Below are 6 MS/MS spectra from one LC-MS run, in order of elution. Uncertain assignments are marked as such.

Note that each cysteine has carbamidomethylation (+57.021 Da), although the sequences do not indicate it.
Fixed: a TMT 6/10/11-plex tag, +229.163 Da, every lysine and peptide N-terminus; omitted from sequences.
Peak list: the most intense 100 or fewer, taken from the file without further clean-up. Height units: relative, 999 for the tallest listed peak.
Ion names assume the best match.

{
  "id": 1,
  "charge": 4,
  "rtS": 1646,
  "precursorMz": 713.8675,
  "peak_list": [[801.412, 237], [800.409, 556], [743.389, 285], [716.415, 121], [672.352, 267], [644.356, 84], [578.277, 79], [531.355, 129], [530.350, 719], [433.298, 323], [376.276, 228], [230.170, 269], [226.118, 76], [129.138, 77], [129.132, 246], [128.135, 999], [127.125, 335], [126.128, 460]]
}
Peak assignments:
| m/z | ion |
|---|---|
| 376.276 | y1 |
| 433.298 | y2 |
| 530.350 | y3 |
| 716.415 | y5 |
| 672.352 | b5 |
| 743.389 | b6 |
| 800.409 | b7 |
| 644.356 | a5 |
| 226.118 | internal-PQ |
| 230.170 | intact tag |
| 126.128 | tag reporter |
| 127.125 | tag reporter |
| 128.135 | tag reporter |
| 129.132 | tag reporter |
| 129.138 | tag reporter |
| 531.355 | y3+i |
| 801.412 | b7+i |
Putative peptide: GEQGAAGPP[+15.9949]GFQGLP[+15.9949]GPQGATGEPGK
How sure: very low

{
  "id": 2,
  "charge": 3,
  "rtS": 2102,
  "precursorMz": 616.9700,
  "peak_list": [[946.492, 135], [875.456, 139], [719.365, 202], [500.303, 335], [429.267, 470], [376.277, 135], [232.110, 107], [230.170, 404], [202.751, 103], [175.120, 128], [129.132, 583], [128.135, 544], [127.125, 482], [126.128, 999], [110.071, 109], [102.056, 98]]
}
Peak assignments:
| m/z | ion |
|---|---|
| 175.120 | y1 |
| 719.365 | y5 |
| 875.456 | y7 |
| 946.492 | y8 |
| 429.267 | b2 |
| 500.303 | b3 |
| 102.056 | immonium E |
| 230.170 | intact tag |
| 126.128 | tag reporter |
| 127.125 | tag reporter |
| 128.135 | tag reporter |
| 129.132 | tag reporter |
Putative peptide: AQACNEAGVCVVWR
How sure: fairly high
PTMs: only the fixed ones; Formula: C75[13C]4H126N23[15N]O23S2; Explained intensity: 91%; Protein's organism: Danio rerio

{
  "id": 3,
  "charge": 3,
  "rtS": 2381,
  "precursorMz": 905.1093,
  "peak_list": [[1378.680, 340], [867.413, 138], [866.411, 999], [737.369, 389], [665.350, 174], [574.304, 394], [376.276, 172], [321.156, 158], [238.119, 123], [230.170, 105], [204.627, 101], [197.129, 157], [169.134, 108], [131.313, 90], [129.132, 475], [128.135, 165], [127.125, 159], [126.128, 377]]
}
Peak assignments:
| m/z | ion |
|---|---|
| 376.276 | y1 |
| 665.350 | y3 |
| 574.304 | b3 |
| 737.369 | b4 |
| 866.411 | b5 |
| 169.134 | internal-PV-28 |
| 197.129 | internal-PV |
| 230.170 | intact tag |
| 126.128 | tag reporter |
| 127.125 | tag reporter |
| 128.135 | tag reporter |
| 129.132 | tag reporter |
| 867.413 | b5+i |
Putative peptide: NTEYEPGTTIPVIDCQECK at M+1
How sure: fairly high
PTMs: only the fixed ones; Formula: C110[13C]8H188N26[15N]2O40S2; Explained intensity: 82%; Protein's organism: Danio rerio

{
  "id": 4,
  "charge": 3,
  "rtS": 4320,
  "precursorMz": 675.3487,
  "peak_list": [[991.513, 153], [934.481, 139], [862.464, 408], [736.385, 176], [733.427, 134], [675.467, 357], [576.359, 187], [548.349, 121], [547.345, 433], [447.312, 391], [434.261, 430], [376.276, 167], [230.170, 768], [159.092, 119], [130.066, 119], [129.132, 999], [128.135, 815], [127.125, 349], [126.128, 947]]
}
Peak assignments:
| m/z | ion |
|---|---|
| 376.276 | y1 |
| 447.312 | y2 |
| 576.359 | y3 |
| 736.385 | y4 |
| 934.481 | y6 |
| 434.261 | b2 |
| 547.345 | b3 |
| 733.427 | b4 |
| 862.464 | b5 |
| 991.513 | b6 |
| 159.092 | immonium W |
| 230.170 | intact tag |
| 126.128 | tag reporter |
| 127.125 | tag reporter |
| 128.135 | tag reporter |
| 129.132 | tag reporter |
| 548.349 | b3+i |
Putative peptide: FGIWEEPPTCEAK at M+2
How sure: high
PTMs: only the fixed ones; Formula: C87[13C]8H142N18[15N]2O26S; Explained intensity: 93%; Protein's organism: Danio rerio

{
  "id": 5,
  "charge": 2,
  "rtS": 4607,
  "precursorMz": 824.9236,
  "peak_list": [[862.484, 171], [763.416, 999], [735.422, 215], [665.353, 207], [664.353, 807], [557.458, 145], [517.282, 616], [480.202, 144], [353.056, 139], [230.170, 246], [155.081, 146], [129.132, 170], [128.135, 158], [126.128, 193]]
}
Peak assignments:
| m/z | ion |
|---|---|
| 517.282 | b3 |
| 664.353 | b4 |
| 763.416 | b5 |
| 862.484 | b6 |
| 735.422 | a5 |
| 155.081 | internal-PG |
| 230.170 | intact tag |
| 126.128 | tag reporter |
| 128.135 | tag reporter |
| 129.132 | tag reporter |
| 665.353 | b4+i |
Putative peptide: ATDFVVPGPGTVEM
How sure: fairly high
PTMs: only the fixed ones; Formula: C71[13C]4H118N15[15N]O23S; Explained intensity: 90%; Protein's organism: Danio rerio

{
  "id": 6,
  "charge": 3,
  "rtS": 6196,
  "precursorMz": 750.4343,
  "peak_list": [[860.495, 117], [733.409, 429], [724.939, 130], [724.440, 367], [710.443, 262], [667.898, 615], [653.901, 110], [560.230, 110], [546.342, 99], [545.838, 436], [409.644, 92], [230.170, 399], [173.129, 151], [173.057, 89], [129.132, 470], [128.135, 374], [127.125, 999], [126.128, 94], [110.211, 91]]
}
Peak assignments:
| m/z | ion |
|---|---|
| 733.409 | b4 |
| 545.838 | b5^2 |
| 667.898 | b7^2 |
| 724.440 | b8^2 |
| 173.057 | internal-GD |
| 230.170 | intact tag |
| 126.128 | tag reporter |
| 127.125 | tag reporter |
| 128.135 | tag reporter |
| 129.132 | tag reporter |
| 546.342 | b5^2+i |
| 724.939 | b8^2+i |
Putative peptide: FLQDKPFIVGDQISLA
How sure: fairly high
PTMs: only the fixed ones; Formula: C100[13C]8H171N21[15N]2O28; Explained intensity: 83%; Protein's organism: Danio rerio

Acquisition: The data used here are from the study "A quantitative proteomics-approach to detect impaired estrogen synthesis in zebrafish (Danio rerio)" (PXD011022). Sample: Danio rerio. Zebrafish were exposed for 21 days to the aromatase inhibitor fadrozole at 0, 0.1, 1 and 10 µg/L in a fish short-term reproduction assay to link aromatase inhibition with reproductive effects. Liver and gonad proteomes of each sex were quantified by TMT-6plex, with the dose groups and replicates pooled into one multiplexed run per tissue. Sample conditions: material: liver; time: 21 days exposure. The protease here was trypsin. Instrument: Q Exactive.